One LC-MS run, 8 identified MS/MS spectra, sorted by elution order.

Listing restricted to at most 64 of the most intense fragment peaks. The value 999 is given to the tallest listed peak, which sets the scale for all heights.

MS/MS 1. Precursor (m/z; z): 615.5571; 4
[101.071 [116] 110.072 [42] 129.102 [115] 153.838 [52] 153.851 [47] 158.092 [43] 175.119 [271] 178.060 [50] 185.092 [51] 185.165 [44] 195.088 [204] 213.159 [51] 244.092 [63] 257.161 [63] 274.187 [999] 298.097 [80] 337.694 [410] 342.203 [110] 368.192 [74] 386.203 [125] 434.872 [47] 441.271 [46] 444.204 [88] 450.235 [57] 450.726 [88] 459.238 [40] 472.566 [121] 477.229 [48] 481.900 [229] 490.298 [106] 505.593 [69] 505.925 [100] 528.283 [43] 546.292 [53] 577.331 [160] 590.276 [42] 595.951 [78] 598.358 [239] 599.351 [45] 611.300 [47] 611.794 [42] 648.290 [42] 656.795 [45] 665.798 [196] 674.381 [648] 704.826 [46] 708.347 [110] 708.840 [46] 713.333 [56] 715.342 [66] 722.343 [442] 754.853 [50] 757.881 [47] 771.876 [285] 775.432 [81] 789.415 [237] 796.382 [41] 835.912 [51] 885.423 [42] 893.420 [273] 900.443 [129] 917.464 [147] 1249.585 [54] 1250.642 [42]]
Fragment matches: y5 490.298, y6 +S 577.331, y7 +P 674.381, y7^2 337.694, y8 +D 789.415, y9 +Q 917.464, y9^2 459.238, b2 +GH 195.088, b3 +C 298.097, b12^2 665.798, b12^3 444.204, b13^2 +L 722.343, b13^3 481.900, b14^2 +V 771.876, b15^2 +Q 835.912, b16^2 +D 893.420, b16^3 595.951, y1-H2O 129.102, y8-H2O^2 386.203, y9-NH3 900.443, y9-H2O^2 450.235, y9-NH3^2 450.726, b12-H2O^2 656.795, b13-H2O^2 713.333, parent-NH3^4 611.300, internal PS 185.092, internal LV-CO 185.165, internal LV 213.159, internal QD 244.092, internal ELV 342.203, Imm-Q 101.071, Imm-H 110.072
Suggested sequence: GHCSYNRKPSAELVQDPSGGTKK, probability 0.90
Mods: none
Calculated mass: 2458.2023 Da
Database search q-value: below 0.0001

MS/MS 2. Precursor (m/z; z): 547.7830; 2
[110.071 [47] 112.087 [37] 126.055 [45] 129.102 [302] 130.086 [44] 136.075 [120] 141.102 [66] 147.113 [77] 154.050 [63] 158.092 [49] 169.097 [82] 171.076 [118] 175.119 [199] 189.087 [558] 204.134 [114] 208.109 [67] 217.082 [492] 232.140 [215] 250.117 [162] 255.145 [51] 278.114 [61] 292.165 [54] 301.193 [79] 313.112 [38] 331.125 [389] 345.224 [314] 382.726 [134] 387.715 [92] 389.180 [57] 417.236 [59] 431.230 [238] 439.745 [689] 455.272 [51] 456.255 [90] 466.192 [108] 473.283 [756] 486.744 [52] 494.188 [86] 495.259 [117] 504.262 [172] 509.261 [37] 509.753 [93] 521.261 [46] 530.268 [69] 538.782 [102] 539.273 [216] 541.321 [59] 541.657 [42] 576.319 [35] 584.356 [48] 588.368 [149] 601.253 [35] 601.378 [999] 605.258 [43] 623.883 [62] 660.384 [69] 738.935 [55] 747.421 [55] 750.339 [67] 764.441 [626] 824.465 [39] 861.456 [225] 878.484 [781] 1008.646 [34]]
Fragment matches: y1 +R 175.119, y2 +G 232.140, y3 +L 345.224, y4 +Q 473.283, y5 +K 601.378, y5^2 301.193, y6 +Y 764.441, y6^2 382.726, y7 +N 878.484, y7^2 439.745, y8^2 +E 504.262, b2 +SE 217.082, b3 +N 331.125, b4 +Y 494.188, b6 +KQ 750.339, y1-NH3 158.092, y4-H2O 455.272, y4-NH3 456.255, y5-NH3 584.356, y6-NH3 747.421, y7-NH3 861.456, y7-NH3^2 431.230, y8-H2O^2 495.259, b3-H2O 313.112, b5-NH3 605.258, a2 189.087, a4 466.192, parent-H2O^2 538.782, parent-NH3^2 539.273, internal NY-CO 250.117, internal NY 278.114, internal YK 292.165, Imm-R-NH3 112.087, Imm-Y 136.075
Suggested sequence: SENYKQLGR, probability 0.99
Mods: none
Calculated mass: 1093.5516 Da
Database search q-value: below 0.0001

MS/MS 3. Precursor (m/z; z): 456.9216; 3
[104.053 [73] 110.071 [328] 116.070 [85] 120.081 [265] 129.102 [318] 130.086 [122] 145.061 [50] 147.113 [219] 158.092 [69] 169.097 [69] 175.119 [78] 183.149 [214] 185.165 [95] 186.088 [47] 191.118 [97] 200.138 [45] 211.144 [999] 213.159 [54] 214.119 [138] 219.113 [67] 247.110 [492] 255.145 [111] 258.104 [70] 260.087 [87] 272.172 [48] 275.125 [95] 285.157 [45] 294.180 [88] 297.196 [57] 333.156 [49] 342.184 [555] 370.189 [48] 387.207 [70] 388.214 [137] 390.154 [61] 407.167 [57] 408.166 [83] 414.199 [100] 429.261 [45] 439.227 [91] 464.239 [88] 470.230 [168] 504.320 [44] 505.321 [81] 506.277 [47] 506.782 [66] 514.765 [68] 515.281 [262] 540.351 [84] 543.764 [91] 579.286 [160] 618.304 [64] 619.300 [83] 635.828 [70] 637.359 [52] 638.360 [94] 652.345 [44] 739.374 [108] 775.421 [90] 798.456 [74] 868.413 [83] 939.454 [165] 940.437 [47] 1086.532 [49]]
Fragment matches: y1 +K 147.113, y5 540.351, b2 +SG 145.061, b3 +D 260.087, y1-H2O 129.102, y1-NH3 130.086
Suggested sequence: SGDVLVNGSPAKPK, probability 0.90
Mods: none
Calculated mass: 1367.7409 Da
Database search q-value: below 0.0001
Probably mixed in: VNAFAESHPEAAK/3 at m/z 457.56, with b2 214.119, b3 285.157, y5 515.281, y6 652.345, y7 739.374, y8 868.413, y9 939.454

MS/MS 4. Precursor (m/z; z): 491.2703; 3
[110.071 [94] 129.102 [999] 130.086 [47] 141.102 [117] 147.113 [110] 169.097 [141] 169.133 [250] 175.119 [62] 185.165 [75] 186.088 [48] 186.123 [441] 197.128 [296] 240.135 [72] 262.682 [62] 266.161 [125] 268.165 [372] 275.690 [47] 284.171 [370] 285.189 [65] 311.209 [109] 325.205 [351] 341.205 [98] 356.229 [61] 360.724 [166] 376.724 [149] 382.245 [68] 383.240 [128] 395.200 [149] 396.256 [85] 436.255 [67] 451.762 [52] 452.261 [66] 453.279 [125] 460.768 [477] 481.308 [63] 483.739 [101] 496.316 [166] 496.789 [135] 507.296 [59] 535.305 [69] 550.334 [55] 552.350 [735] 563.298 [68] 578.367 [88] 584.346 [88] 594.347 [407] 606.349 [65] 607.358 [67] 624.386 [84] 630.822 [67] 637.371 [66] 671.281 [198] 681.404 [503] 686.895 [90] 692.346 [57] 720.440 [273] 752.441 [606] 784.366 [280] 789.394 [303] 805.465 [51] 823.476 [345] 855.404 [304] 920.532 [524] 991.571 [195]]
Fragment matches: y1 +K 147.113, y4 +EMR 563.298, y5 +E 692.346, y6 +P 789.394, y6^2 395.200, b5 584.346, y1-H2O 129.102, y1-NH3 130.086, a2 185.165
Suggested sequence: VLKDQVPEEMRK, probability 0.90
Mods: none
Calculated mass: 1470.7864 Da
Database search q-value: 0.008
Probably mixed in: VGKPVAPAAGQLVHK/3 at m/z 491.30, with y2 284.171, b4 382.245, y3 383.240, b6 552.350, y5 624.386, y6 681.404, b8 720.440, y7 752.441, y8 823.476, y9 920.532, y10 991.571

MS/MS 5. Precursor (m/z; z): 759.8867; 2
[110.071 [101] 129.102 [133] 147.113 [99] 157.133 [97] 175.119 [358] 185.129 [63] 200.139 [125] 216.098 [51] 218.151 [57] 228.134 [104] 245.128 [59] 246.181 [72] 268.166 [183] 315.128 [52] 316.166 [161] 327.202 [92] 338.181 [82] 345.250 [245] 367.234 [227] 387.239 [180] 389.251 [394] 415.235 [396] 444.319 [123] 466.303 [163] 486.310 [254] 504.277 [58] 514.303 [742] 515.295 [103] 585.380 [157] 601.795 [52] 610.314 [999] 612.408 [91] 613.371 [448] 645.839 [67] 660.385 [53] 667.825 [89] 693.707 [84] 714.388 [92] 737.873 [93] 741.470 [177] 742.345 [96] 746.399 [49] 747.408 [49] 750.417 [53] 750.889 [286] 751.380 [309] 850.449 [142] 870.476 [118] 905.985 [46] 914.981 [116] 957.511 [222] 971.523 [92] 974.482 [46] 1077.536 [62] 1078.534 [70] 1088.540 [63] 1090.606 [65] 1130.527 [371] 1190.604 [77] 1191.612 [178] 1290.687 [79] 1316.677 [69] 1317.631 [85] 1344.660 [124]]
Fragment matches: y1 +R 175.119, y3 +TL 389.251, y4 +D 504.277, y5 +R 660.385, y11^2 610.314, y12^2 +D 667.825, b2 +AL 185.129, b11 1130.527, b13 +TL 1344.660, y6-NH3 714.388, y8-NH3 870.476, y9-NH3 957.511, y12-NH3 1317.631, a2 157.133, parent-H2O^2 750.889, parent-NH3^2 751.380, internal GVA 228.134
Suggested sequence: ALDNMSGVARDTLR, probability 0.90
Mods: none
Calculated mass: 1517.7620 Da
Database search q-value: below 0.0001

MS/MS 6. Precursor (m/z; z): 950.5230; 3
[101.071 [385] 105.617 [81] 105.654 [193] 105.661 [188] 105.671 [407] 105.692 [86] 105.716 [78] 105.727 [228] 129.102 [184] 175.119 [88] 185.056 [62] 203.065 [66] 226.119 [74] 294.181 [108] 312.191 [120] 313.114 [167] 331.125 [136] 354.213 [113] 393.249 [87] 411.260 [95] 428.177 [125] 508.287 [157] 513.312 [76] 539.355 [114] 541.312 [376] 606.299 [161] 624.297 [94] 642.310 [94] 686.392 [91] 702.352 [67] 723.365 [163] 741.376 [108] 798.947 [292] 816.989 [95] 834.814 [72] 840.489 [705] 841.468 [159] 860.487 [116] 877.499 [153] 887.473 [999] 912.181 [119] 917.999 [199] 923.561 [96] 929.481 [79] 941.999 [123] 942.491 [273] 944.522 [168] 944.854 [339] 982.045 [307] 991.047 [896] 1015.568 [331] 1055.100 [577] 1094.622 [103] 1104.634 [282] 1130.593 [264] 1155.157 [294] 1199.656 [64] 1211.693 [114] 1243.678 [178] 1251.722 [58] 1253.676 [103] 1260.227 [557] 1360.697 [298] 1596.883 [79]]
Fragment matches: y1 +R 175.119, y5 606.299, y8 +PAL 887.473, y9 +K 1015.568, y9^2 508.287, y10 +D 1130.593, y11 +L 1243.678, y12^2 +K 686.392, y14 +PQ 1596.883, y14^2 798.947, y18^2 991.047, y19^2 +K 1055.100, y20^2 +V 1104.634, y21^2 +T 1155.157, y22^2 +L 1211.693, y23^2 +P 1260.227, y25^3 +SQ 912.181, b2 +DS 203.065, b3 +Q 331.125, b4 +P 428.177, b6 +LT 642.310, b7 +V 741.376, b12 1253.676, b16^2 860.487, b17^2 +D 917.999, b18^2 +K 982.045, y6-NH3 702.352, b2-H2O 185.056, b3-H2O 313.114, b6-H2O 624.297, b7-H2O 723.365, parent-H2O^3 944.522, parent-NH3^3 944.854, internal QP 226.119, internal PLT-H2O 294.181, internal PLT 312.191, internal PQK 354.213, internal PLTV 411.260, internal PLTVK 539.355, Imm-Q 101.071
Suggested sequence: DSQPLTVKPSSLPQKLDKPALGPNYR, probability 0.99
Mods: none
Calculated mass: 2848.5447 Da
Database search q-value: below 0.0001
Probably mixed in: VGRIDGQFVINPTNSQR/2 at m/z 951.00, with b5 541.312, y8 929.481, b11 1199.656, y12 1360.697

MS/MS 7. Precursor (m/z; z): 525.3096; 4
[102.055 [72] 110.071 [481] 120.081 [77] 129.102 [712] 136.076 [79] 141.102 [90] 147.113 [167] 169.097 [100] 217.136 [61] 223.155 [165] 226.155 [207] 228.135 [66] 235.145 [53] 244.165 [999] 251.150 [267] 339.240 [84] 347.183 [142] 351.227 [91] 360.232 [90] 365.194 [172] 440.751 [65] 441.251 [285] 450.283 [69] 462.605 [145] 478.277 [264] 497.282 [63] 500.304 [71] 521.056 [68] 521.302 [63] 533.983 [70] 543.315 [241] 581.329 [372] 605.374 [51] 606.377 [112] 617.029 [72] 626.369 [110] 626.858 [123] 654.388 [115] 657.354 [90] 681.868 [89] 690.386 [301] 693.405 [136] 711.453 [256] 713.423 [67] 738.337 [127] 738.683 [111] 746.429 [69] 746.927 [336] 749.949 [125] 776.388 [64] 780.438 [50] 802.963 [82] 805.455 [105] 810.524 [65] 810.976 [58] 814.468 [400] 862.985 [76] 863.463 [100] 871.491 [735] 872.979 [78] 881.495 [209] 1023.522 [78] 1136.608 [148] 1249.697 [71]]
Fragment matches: y1 +K 147.113, y2 +P 244.165, y6 713.423, y12^2 690.386, y13^2 +L 746.927, y14^2 +K 810.976, y17^3 +LNL 654.388, b2 +HL 251.150, b3 +N 365.194, b4 +L 478.277, b5 +K 606.377, b6^2 +L 360.232, b12^2 693.405, b12^3 462.605, b13^2 +L 749.949, b13^3 500.304, b14^2 +E 814.468, b14^3 543.315, b15^2 +N 871.491, b15^3 581.329, y1-H2O 129.102, y2-H2O 226.155, y3-H2O 339.240, y12-NH3^2 681.868, b3-H2O 347.183, b6-H2O^2 351.227, b14-H2O^2 805.455, a2 223.155, a4 450.283, parent-NH3^4 521.056, internal LN 228.135, Imm-E 102.055, Imm-H 110.071, parent-NH3^4 iso1 521.302
Suggested sequence: HLNLKLQLRPGDLENIPK, probability 0.99
Mods: none
Calculated mass: 2097.2059 Da
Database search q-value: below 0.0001

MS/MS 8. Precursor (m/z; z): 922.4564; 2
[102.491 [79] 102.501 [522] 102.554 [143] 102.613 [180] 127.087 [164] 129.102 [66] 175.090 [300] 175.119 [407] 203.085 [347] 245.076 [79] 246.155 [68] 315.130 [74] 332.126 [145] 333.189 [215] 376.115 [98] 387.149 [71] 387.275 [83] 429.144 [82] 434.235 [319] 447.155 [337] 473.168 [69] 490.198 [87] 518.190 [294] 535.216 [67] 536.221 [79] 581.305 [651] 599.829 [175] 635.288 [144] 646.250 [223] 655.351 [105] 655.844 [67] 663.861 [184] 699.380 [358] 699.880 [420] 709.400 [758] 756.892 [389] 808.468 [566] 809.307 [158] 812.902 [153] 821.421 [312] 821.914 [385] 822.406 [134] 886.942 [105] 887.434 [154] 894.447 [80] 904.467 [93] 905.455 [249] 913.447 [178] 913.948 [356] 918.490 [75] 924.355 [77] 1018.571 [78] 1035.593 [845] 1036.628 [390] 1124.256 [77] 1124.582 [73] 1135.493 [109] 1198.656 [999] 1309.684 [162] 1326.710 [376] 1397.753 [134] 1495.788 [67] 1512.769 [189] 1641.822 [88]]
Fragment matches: y1 +R 175.119, y2 +A 246.155, y3 +S 333.189, y4 +T 434.235, y5 +F 581.305, y6 +K 709.400, y7 +V 808.468, y9 +NL 1035.593, y10 +Y 1198.656, y10^2 599.829, y11 +Q 1326.710, y11^2 663.861, y12 +A 1397.753, y12^2 699.380, y13 +D 1512.769, y13^2 756.892, y14 +E 1641.822, y14^2 821.421, y15^2 +M 886.942, b2 +AM 203.085, b3 +E 332.126, b4 +D 447.155, b5 +A 518.190, b6 +Q 646.250, b7 +Y 809.307, y9-NH3 1018.571, y11-NH3 1309.684, y11-NH3^2 655.351, y14-NH3^2 812.902, b4-H2O 429.144, a2 175.090, a5 490.198, parent-H2O^2 913.447, parent-NH3^2 913.948, internal ED 245.076, internal DAQ 315.130, internal MED 376.115, y12^2 iso1 699.880
Suggested sequence: AMEDAQYNLVKFTSAR, probability 0.99
Mods: none
Calculated mass: 1842.8934 Da
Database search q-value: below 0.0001

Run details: Origin (species): Akkermansia muciniphila ATCC BAA-835. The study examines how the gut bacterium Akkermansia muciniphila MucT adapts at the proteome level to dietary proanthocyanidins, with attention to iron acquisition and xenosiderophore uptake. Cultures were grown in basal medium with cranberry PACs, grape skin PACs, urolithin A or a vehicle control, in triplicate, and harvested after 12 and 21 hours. The protease here was trypsin. Setup: Orbitrap Exploris 480, HCD.